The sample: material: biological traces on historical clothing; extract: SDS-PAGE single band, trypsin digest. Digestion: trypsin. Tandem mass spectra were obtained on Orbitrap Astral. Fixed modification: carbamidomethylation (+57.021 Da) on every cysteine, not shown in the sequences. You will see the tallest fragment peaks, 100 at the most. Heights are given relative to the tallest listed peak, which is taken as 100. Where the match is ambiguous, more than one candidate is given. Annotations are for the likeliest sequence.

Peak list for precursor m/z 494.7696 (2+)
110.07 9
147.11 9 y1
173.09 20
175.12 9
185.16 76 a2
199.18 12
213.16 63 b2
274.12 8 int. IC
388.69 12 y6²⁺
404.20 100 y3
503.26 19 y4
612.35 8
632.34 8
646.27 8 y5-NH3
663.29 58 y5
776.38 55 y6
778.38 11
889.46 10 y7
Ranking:
1. VLICVPCK (high)
PTMs: only the fixed ones | Theoretical neutral mass: 987.5245 Da | Error: +0.1 ppm | Intensity explained: 84% | Bonds covered: 6 of 7 | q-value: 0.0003 | Measured neutral mass: 987.525 Da | Order not fixed by the main ion series: P6-C7